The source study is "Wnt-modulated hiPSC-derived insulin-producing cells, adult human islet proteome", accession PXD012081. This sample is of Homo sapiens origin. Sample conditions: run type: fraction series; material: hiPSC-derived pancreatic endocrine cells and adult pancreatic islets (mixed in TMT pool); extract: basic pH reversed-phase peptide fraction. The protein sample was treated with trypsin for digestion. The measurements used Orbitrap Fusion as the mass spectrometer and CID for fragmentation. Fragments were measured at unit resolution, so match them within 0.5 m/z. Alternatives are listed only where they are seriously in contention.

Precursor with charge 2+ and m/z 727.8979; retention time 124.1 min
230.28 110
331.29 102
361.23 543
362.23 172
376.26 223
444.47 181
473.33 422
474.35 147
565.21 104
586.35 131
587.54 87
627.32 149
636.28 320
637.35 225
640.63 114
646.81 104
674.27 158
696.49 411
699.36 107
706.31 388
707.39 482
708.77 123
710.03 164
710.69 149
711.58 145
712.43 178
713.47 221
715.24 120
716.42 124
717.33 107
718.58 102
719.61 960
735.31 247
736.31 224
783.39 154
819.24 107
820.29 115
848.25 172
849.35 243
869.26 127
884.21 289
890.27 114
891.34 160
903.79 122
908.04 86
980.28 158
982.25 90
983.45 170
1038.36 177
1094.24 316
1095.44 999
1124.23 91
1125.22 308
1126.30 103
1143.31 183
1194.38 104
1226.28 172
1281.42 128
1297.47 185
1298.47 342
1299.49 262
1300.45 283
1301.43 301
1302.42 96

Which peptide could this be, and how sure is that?
[+229.1629]-TSFAVLMDVSR
Match confidence: 0.98
Close rivals: nothing close

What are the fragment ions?
ion	m/z
b1	331.29
y3	361.23
y3 13C	362.23
b3	565.21
b4	636.28
b5	735.31
y7	819.24
b6	848.25
y8	890.27

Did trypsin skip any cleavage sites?
No, none.